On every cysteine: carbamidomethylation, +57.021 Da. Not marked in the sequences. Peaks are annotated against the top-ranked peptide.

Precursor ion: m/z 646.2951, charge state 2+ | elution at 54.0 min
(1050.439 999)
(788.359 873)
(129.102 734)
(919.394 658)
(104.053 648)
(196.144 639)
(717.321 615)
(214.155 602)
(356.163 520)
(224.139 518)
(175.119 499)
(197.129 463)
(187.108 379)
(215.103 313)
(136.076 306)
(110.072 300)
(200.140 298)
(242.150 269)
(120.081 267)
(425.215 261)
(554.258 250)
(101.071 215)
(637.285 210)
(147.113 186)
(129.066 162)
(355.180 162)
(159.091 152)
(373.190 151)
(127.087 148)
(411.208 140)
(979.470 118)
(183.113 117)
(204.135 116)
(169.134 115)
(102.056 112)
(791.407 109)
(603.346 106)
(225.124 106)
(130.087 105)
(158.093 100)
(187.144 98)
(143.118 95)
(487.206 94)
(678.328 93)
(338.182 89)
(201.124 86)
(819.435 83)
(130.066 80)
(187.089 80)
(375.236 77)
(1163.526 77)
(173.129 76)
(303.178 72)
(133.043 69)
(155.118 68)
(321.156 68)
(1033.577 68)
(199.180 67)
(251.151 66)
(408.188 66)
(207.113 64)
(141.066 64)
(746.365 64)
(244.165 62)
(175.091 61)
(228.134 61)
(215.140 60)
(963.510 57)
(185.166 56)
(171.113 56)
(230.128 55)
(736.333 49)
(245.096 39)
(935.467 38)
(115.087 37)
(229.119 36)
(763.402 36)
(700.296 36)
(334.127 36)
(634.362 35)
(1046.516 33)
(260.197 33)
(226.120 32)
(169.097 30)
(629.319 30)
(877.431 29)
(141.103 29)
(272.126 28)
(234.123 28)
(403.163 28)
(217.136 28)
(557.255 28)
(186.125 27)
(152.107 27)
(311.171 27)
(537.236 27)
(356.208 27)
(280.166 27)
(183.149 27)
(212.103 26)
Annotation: 101.07 (a(1)) | 102.06 (imm(E)) | 104.05 (imm(M)) | 136.08 (imm(Y)) | 158.09 (y(1)-NH3) | 175.12 (y(1)) | 214.16 (a(2)) | 224.14 (b(2)-H2O) | 225.12 (b(2)-NH3) | 242.15 (b(2)) | 321.16 (y(2)-NH3) | 334.13 (internal MMA) | 338.18 (y(2)) | 355.18 (b(3)-H2O) | 356.16 (b(3)-NH3) | 373.19 (b(3)) | 408.19 (y(3)-NH3) | 425.22 (y(3)) | 487.21 (b(4)-NH3) | 537.24 (y(4)-NH3) | 554.26 (y(4)) | 557.26 (b(5)-H2O) | 637.29 (p-H2O++) | 700.30 (y(5)-NH3) | 717.32 (y(5)) | 788.36 (y(6)) | 919.39 (y(7)) | 1050.44 (y(8)) | 1163.53 (y(9))
Suggested sequence: QLMMAYESYR
Match confidence: 0.99
Calculated monoisotopic mass: 1290.5737 Da | Precursor error: +1.5 ppm | Cleavages seen: 9 of 9 | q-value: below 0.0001 | From protein: Eukaryotic translation initiation factor 3 subunit B (DPMN_035275, A0A9D4M701) | Taxon: Dreissena polymorpha | Precursor neutral mass: 1290.576 Da

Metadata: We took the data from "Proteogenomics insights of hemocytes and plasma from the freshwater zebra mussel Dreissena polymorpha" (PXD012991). The sample was obtained from Dreissena polymorpha. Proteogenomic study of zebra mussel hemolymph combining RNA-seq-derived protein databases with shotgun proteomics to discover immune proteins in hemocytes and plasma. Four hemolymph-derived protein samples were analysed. Protease used: trypsin. Instrument | Q Exactive.